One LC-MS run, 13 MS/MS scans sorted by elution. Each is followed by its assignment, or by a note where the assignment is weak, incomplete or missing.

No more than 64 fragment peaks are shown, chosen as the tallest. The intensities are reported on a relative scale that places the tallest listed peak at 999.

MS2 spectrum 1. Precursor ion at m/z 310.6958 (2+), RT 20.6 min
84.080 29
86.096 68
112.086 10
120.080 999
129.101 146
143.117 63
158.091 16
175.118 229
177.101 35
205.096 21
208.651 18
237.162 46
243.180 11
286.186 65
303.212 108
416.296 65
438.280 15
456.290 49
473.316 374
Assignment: not identified

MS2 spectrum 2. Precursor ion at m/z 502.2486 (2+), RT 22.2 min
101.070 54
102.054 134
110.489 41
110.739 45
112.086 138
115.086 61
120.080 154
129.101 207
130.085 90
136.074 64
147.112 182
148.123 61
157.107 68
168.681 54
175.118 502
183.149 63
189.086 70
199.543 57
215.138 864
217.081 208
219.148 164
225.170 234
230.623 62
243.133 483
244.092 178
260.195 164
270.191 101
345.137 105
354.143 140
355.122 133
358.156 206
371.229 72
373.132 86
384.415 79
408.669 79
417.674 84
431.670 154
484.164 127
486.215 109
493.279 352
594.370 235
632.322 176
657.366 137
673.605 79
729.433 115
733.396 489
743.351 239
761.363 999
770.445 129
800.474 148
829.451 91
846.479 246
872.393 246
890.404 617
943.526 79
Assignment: LEENEELK
ID confidence: highly likely, 95%
Alternative assignments: nothing close
Bond coverage: 6 of 7 | Protein match: Alpha-2-macroglobulin domain protein (Fjoh_0415, A5FMW7)
Explained peaks:
101.070 54 none
102.054 134 imm E
110.489 41 none
110.739 45 none
112.086 138 none
115.086 61 none
120.080 154 none
129.101 207 y1-H2O+
130.085 90 y1-NH3+
136.074 64 none
147.112 182 y1+
148.123 61 none
157.107 68 none
168.681 54 none
175.118 502 none
183.149 63 none
189.086 70 none
199.543 57 none
215.138 864 a2+
217.081 208 none
219.148 164 none
225.170 234 none
230.623 62 none
243.133 483 b2+
244.092 178 internal EN
260.195 164 y2+
270.191 101 none
345.137 105 none
354.143 140 none
355.122 133 internal EEN-H2O
358.156 206 none
371.229 72 y3-H2O+
373.132 86 internal EEN
384.415 79 none
408.669 79 none
417.674 84 none
431.670 154 none
484.164 127 none
486.215 109 b4+
493.279 352 none
594.370 235 none
632.322 176 y5+
657.366 137 none
673.605 79 none
729.433 115 none
733.396 489 none
743.351 239 y6-H2O+
761.363 999 y6+
770.445 129 none
800.474 148 none
829.451 91 none
846.479 246 none
872.393 246 y7-H2O+
890.404 617 y7+
943.526 79 none

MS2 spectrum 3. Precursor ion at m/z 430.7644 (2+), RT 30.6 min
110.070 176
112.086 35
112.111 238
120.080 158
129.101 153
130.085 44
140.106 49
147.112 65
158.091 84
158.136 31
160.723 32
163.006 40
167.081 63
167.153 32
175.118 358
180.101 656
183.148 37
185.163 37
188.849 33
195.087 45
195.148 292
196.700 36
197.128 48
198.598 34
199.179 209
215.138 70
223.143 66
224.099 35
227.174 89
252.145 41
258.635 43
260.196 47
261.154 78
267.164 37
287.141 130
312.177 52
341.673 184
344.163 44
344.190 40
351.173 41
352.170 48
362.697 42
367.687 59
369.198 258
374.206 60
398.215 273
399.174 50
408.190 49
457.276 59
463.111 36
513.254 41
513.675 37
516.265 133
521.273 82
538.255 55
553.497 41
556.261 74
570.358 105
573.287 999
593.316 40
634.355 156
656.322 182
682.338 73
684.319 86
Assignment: LLLLM[Oxidation]NK
ID confidence: highly likely, 85%
Alternative assignments: another sequence or form (less likely, 15%)
Bond coverage: 5 of 6 | Protein match: Mannonate dehydratase (uxuA, A5FIE4)
Explained peaks:
110.070 176 none
112.086 35 none
112.111 238 none
120.080 158 none
129.101 153 y1-H2O+
130.085 44 y1-NH3+
140.106 49 none
147.112 65 y1+
158.091 84 none
158.136 31 none
160.723 32 none
163.006 40 none
167.081 63 none
167.153 32 none
175.118 358 none
180.101 656 none
183.148 37 none
185.163 37 none
188.849 33 none
195.087 45 none
195.148 292 none
196.700 36 none
197.128 48 none
198.598 34 none
199.179 209 a2+
215.138 70 none
223.143 66 none
224.099 35 none
227.174 89 b2+
252.145 41 none
258.635 43 none
260.196 47 none
261.154 78 y2+
267.164 37 none
287.141 130 none
312.177 52 none
341.673 184 none
344.163 44 none
344.190 40 y3-CH4SO+
351.173 41 none
352.170 48 none
362.697 42 none
367.687 59 none
369.198 258 none
374.206 60 none
398.215 273 none
399.174 50 none
408.190 49 y3+
457.276 59 y4-CH4SO+
463.111 36 none
513.254 41 none
513.675 37 none
516.265 133 none
521.273 82 y4+
538.255 55 none
553.497 41 none
556.261 74 none
570.358 105 y5-CH4SO+
573.287 999 none
593.316 40 none
634.355 156 y5+
656.322 182 none
682.338 73 none
684.319 86 none

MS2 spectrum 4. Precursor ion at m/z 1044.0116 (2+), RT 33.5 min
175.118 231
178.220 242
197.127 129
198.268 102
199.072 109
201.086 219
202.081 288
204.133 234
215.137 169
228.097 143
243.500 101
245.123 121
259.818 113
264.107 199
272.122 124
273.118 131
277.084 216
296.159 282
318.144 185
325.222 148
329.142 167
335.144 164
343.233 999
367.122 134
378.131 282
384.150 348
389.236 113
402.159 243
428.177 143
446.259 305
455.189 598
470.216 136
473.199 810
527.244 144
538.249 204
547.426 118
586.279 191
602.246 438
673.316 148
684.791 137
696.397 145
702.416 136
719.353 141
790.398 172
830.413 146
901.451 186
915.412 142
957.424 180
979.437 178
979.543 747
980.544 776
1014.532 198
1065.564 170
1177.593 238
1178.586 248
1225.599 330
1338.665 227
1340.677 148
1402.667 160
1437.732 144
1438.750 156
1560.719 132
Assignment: SGGAEAIVLC[Carbamidomethyl]ANTM[Oxidation]HLIADK
ID confidence: highly likely, 90%
Alternative assignments: nothing close
Bond coverage: 8 of 19 | Protein match: Aspartate racemase (Fjoh_2497, A5FH02)
Explained peaks:
175.118 231 none
178.220 242 none
197.127 129 none
198.268 102 none
199.072 109 none
201.086 219 none
202.081 288 b3+
204.133 234 none
215.137 169 none
228.097 143 none
243.500 101 none
245.123 121 a4+
259.818 113 none
264.107 199 none
272.122 124 internal AEA
273.118 131 b4+
277.084 216 none
296.159 282 none
318.144 185 none
325.222 148 none
329.142 167 internal GAEA
335.144 164 none
343.233 999 none
367.122 134 none
378.131 282 none
384.150 348 b5-H2O+
389.236 113 none
402.159 243 b5+
428.177 143 none
446.259 305 y4+
455.189 598 b6-H2O+
470.216 136 none
473.199 810 b6+
527.244 144 none
538.249 204 none
547.426 118 none
586.279 191 b7+
602.246 438 none
673.316 148 none
684.791 137 none
696.397 145 y6+
702.416 136 none
719.353 141 none
790.398 172 none
830.413 146 none
901.451 186 none
915.412 142 none
957.424 180 none
979.437 178 none
979.543 747 none
980.544 776 none
1014.532 198 none
1065.564 170 y10-CH4SO+
1177.593 238 none
1178.586 248 none
1225.599 330 y11-CH4SO+
1338.665 227 none
1340.677 148 none
1402.667 160 y12+
1437.732 144 none
1438.750 156 none
1560.719 132 none

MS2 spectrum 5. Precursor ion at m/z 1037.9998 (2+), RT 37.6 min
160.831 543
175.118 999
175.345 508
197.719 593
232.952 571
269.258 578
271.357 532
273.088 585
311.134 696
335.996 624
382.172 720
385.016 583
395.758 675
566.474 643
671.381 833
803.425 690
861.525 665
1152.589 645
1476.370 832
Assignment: unknown

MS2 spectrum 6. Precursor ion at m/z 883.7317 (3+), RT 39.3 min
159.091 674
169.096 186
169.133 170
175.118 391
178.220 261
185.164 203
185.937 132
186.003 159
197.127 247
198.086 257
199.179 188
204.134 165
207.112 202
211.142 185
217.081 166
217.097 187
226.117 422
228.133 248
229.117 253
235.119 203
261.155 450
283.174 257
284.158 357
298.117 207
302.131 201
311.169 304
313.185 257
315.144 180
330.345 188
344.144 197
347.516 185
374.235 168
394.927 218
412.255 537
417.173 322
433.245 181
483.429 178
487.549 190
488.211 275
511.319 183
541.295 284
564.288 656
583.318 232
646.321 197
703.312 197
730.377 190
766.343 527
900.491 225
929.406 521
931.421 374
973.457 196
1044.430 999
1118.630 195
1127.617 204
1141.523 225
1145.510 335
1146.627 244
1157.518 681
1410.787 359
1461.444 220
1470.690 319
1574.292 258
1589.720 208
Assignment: FSTWQWDLDANKIDYSDNQFR
ID confidence: highly likely, 90%
Alternative assignments: nothing close
Bond coverage: 7 of 20 | Protein match: histidine kinase (Fjoh_2316, A5FHH5)
Explained peaks:
159.091 674 imm W
169.096 186 none
169.133 170 none
175.118 391 y1+
178.220 261 none
185.164 203 none
185.937 132 none
186.003 159 none
197.127 247 none
198.086 257 none
199.179 188 none
204.134 165 none
207.112 202 a2+
211.142 185 none
217.081 166 none
217.097 187 b2-H2O+
226.117 422 none
228.133 248 none
229.117 253 none
235.119 203 none
261.155 450 none
283.174 257 none
284.158 357 none
298.117 207 none
302.131 201 none
311.169 304 none
313.185 257 none
315.144 180 none
330.345 188 none
344.144 197 internal DLD
347.516 185 none
374.235 168 none
394.927 218 none
412.255 537 none
417.173 322 none
433.245 181 none
483.429 178 none
487.549 190 none
488.211 275 none
511.319 183 none
541.295 284 none
564.288 656 y4+
583.318 232 none
646.321 197 none
703.312 197 none
730.377 190 none
766.343 527 y6+
900.491 225 none
929.406 521 y7+
931.421 374 none
973.457 196 none
1044.430 999 y8+
1118.630 195 none
1127.617 204 none
1141.523 225 none
1145.510 335 none
1146.627 244 none
1157.518 681 y9+
1410.787 359 none
1461.444 220 none
1470.690 319 y12+
1574.292 258 none
1589.720 208 none

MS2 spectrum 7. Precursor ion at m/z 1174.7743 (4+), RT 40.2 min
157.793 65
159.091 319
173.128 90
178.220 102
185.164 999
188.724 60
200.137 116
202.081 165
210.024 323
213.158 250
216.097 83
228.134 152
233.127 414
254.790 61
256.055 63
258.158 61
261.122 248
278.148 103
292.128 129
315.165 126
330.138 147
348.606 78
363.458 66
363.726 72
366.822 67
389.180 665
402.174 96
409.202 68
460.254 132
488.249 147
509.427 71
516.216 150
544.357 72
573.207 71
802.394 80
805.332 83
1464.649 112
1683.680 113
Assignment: unidentified

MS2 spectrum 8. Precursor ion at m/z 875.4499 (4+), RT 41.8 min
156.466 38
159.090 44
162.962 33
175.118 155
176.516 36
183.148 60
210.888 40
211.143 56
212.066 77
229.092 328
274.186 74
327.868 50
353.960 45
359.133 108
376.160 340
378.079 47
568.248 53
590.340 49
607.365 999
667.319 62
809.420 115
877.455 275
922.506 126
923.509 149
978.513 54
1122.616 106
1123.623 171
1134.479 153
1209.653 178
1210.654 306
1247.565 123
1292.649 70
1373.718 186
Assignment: none found
Part of the spectrum fits: LQDYNHFSEIINDGTPIVMFDR, 3+, precursor 875.41. Ions: y1+ 175.118, y5+ 667.319, y7+ 877.455, y8+ 978.513, b9+ 1134.479, b10+ 1247.565

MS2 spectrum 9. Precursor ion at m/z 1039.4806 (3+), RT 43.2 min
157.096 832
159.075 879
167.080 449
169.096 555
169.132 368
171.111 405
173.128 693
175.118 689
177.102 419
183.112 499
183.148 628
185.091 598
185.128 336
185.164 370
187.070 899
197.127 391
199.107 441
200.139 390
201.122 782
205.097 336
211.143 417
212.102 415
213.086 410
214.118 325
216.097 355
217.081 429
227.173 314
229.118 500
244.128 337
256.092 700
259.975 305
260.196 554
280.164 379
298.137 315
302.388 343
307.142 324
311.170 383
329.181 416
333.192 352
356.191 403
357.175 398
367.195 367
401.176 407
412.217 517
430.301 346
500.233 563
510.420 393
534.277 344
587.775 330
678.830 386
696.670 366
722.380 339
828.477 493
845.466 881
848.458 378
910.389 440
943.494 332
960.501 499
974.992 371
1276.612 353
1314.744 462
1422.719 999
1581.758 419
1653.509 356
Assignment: unassigned

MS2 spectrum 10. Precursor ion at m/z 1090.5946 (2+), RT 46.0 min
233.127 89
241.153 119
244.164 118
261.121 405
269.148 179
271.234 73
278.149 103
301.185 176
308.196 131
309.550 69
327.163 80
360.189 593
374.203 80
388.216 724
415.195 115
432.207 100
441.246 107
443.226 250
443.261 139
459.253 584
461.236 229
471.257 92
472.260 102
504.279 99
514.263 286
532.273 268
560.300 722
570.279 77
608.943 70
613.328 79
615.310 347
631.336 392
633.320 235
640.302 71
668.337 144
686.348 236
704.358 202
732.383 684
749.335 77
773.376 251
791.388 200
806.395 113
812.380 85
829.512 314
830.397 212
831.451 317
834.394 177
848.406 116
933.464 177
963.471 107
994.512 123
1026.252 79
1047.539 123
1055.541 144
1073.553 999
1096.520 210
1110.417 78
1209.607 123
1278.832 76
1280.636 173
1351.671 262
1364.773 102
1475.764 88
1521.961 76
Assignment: unidentified

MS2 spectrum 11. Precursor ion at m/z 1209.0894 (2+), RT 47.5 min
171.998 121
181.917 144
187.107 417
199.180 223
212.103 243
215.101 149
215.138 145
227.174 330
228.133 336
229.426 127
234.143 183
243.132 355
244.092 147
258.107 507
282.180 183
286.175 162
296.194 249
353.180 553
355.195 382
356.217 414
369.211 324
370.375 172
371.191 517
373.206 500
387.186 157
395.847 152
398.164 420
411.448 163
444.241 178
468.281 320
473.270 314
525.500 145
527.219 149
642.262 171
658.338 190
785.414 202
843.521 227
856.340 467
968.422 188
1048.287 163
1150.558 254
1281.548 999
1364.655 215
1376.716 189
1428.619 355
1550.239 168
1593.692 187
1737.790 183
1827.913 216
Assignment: SVVSLLLNYFPSESQNEESFK
ID confidence: highly likely, 90%
Alternative assignments: nothing close
Bond coverage: 6 of 20 | Protein match: Epoxyqueuosine reductase (queG, A5FJE7)
Explained peaks:
171.998 121 none
181.917 144 none
187.107 417 b2+
199.180 223 none
212.103 243 none
215.101 149 none
215.138 145 none
227.174 330 none
228.133 336 none
229.426 127 none
234.143 183 none
243.132 355 none
244.092 147 none
258.107 507 none
282.180 183 none
286.175 162 b3+
296.194 249 none
353.180 553 none
355.195 382 b4-H2O+
356.217 414 none
369.211 324 none
370.375 172 none
371.191 517 none
373.206 500 b4+
387.186 157 none
395.847 152 none
398.164 420 none
411.448 163 none
444.241 178 none
468.281 320 b5-H2O+
473.270 314 none
525.500 145 none
527.219 149 none
642.262 171 none
658.338 190 none
785.414 202 none
843.521 227 none
856.340 467 none
968.422 188 y8+
1048.287 163 none
1150.558 254 none
1281.548 999 y11+
1364.655 215 none
1376.716 189 none
1428.619 355 y12+
1550.239 168 none
1593.692 187 none
1737.790 183 none
1827.913 216 none

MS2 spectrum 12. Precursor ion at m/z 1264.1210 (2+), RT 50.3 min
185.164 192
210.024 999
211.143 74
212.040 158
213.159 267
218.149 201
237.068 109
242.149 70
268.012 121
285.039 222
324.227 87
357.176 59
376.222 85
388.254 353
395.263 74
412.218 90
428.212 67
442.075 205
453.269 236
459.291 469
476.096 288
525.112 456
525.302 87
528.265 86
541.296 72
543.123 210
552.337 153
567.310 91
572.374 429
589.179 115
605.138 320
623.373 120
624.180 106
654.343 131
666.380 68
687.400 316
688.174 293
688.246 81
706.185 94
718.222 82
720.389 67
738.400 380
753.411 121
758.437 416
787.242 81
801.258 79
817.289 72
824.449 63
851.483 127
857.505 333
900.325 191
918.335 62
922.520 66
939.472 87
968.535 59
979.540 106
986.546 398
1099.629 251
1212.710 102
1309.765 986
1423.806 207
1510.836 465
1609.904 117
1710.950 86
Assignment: unknown

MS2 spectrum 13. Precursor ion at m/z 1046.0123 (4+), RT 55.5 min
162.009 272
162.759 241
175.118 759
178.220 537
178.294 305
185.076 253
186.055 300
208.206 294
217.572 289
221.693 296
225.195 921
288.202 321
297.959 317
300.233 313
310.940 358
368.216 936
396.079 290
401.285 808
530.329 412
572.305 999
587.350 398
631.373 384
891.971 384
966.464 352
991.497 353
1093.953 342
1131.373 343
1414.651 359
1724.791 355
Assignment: not identified

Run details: The specimen is from Flavobacterium johnsoniae UW101. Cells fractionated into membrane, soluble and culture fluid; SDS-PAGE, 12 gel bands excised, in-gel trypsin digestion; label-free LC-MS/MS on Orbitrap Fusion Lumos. Experimental condition: strain: UW101; material: soluble fraction; extract: SDS-PAGE gel bands, trypsin digest. Peptides were generated by digestion with trypsin. Data were collected on Orbitrap Fusion Lumos.